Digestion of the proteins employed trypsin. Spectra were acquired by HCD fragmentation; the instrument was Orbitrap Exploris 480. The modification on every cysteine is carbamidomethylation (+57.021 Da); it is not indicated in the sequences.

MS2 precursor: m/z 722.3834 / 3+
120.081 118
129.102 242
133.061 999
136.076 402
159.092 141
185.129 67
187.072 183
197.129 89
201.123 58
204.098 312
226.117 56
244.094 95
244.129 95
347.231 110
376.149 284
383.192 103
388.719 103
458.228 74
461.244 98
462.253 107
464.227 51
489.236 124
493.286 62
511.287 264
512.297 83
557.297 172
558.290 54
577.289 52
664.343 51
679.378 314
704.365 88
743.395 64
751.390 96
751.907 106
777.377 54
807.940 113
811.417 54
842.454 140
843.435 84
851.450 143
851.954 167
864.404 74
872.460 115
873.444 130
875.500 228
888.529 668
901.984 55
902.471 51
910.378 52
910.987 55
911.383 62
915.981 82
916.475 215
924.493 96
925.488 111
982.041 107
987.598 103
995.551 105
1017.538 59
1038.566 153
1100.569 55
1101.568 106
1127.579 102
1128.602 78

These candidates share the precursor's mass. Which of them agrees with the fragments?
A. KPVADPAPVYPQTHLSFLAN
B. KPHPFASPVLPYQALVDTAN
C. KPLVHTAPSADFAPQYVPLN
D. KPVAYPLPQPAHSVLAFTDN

Answer: A (KPVADPAPVYPQTHLSFLAN). How many b and y ions match? 12 for A, 2 for B, 1 for C and 1 for D.

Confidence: 0.99
Matched peaks:
imm F 120.081
y1 133.061
imm Y 136.076
internal-LA 185.129
y2-17 187.072
internal-PV 197.129
internal-LS 201.123
y2 204.098
internal-PQ 226.117
internal-PVAD 383.192
b8^2 388.719
internal-PQTH 464.227
b5 511.287
internal-PQTHLS 664.343
b7 679.378
b14^2 751.390
b15^2 807.940
b16-18^2 842.454
b16^2 851.450
b16^2 13C 851.954
b9 875.500
y8 902.471
b17-18^2 915.981
b17-17^2 916.475
b10 1038.566
y10 1127.579